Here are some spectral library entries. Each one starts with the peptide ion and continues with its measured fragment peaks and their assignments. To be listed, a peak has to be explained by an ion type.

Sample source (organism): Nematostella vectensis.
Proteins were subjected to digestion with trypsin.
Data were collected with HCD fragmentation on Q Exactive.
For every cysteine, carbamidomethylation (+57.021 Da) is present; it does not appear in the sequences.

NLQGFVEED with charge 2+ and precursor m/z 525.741
(84.0450 50) "E-H2O immonium", (86.0970 91) "L/I immonium", (87.0558 6) "a_1", (88.0399 27) "D immonium"
(101.0714 28) "Q immonium", (102.0553 72) "E immonium", (116.0345 11) "y_1-H2O", (120.0810 58) "F immonium"
(134.0449 100) "y_1", (177.1024 2) "int(GF-CO)", (186.0878 2) "int(QG)", (200.1393 20) "a_2"
(201.1234 14) "int(VE-CO)", (205.0972 6) "int(GF)", (228.1341 12) "b_2", (229.1179 18) "int(VE)"
(231.0977 4) "int(EE-CO)", (241.0815 21) "int(EE-H2O)", (242.1492 4) "int(LQ)", (245.0768 81) "y_2-H2O"
(259.0928 13) "int(EE)", (263.0877 14) "y_2", (304.1654 3) "int(GFV)", (333.1553 9) "int(QGF)"
(338.1815 2) "b_3-H2O", (339.1651 5) "b_3-NH3", (356.1921 12) "b_3", (374.1173 8) "y_3-H2O"
(413.2139 6) "b_4", (432.2226 6) "int(QGFV)", (532.2886 5) "a_5", (543.2574 10) "b_5-NH3"
(560.2821 6) "b_5", (642.3265 8) "b_6-NH3", (659.3490 2) "b_6"
Estimated confidence: confident

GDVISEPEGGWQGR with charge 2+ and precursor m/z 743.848
(159.0913 6) "W immonium", (175.1194 11) "y_1", (183.1134 2) "int(IS-H2O)", (185.1642 3) "int(VI-CO)"
(186.0879 2) "int(QG)", (201.1216 2) "int(IS)", (213.1588 2) "int(VI)", (232.1404 5) "y_2"
(244.1284 9) "a_3", (272.1240 51) "b_3", (356.1440 2) "int(EPE)", (357.2145 3) "a_4"
(360.1962 2) "y_3", (385.2078 3) "b_4", (443.7125 7) "y_8++", (583.2678 2) "b_6-H2O"
(601.2817 2) "b_6", (660.3204 12) "y_6", (789.3622 2) "y_7", (869.3874 2) "y_8-NH3"
(886.4145 100) "y_8", (1015.4592 11) "y_9", (1102.4902 40) "y_10", (1215.5693 3) "y_11"
Estimated confidence: confident

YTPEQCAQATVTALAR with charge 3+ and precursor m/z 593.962
(133.0429 3) "C(cam) immonium", (136.0755 27) "Y immonium", (145.0970 5) "int(AT-CO)", (155.0814 6) "int(AT-H2O)"
(158.0924 3) "y_1-NH3", (173.0921 6) "int(AT)", (173.1288 14) "int(TV-CO)", (175.1191 13) "y_1"
(199.1073 9) "int(TP)", (200.1026 5) "int(AQ)", (201.1236 10) "int(TV)", (227.1021 21) "int(PE)"
(237.1233 42) "a_2", (246.1560 9) "y_2", (265.1181 28) "b_2", (355.1618 22) "int(PEQ)"
(357.2122 2) "int(TALA)", (359.2407 17) "y_3", (360.1317 9) "int(QCA)", (372.1858 2) "int(AQAT)"
(430.2766 32) "y_4", (515.1926 10) "int(PEQC)", (531.3248 100) "y_5", (586.2267 10) "int(PEQCA)"
(619.2750 2) "b_5", (630.3932 40) "y_6", (636.3317 3) "y_12-H2O++", (714.2848 12) "int(PEQCAQ)"
(731.4421 39) "y_7", (749.3734 5) "y_14-H2O++", (758.3839 7) "y_14++", (779.3073 7) "b_6"
(784.4648 7) "y_8-H2O", (802.4784 41) "y_8", (832.3326 3) "b_7-H2O", (850.3441 5) "b_7"
(912.5193 3) "y_9-H2O", (930.5338 17) "y_9", (1001.5748 3) "y_10"
Estimated confidence: confident